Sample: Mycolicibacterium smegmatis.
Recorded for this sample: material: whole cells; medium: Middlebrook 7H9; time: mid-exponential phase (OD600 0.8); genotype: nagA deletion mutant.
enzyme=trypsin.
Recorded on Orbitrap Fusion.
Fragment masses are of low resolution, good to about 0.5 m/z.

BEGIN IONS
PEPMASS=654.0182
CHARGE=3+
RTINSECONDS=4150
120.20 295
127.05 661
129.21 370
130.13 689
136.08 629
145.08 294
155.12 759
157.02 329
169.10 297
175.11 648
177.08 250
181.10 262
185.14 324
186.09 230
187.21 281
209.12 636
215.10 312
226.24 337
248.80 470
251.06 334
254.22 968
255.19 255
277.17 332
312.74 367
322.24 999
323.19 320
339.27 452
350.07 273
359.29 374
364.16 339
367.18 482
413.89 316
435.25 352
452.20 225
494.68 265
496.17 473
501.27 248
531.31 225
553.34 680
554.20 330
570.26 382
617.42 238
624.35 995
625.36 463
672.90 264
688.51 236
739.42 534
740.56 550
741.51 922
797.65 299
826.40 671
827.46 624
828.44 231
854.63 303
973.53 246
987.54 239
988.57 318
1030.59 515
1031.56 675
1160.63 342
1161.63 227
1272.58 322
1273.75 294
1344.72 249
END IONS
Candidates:
1. GPVLIHALEGFSDAGHAIR, secure
PTMs: none
Calculated monoisotopic mass: 1959.0326 Da
Bonds covered: 15 of 18
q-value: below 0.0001
Protein match: Conserved hypothetical alanine and leucine rich protein (MSMEI_2678, I7G7B0)
Position in protein: 35-53
Protein's organism: Mycolicibacterium smegmatis
Measured neutral mass: 1959.033 Da
Explained peaks:
y1	175.11
y2++	145.08
y3	359.29
y4	496.17
y4++	248.80
y5	553.34
y5++	277.17
y6	624.35
y6++	312.74
y7	739.42
y8	826.40
y8++	413.89
y9	973.53
y10	1030.59
y12	1272.58
y15++	797.65
b2	155.12
b3	254.22
b4	367.18
b6	617.42
b7	688.51
b10	987.54
a2	127.05
a3	226.24
b10++ or y14+++	494.68
imm. F	120.20
y5 13C	554.20
y6 13C	625.36
y12 13C	1273.75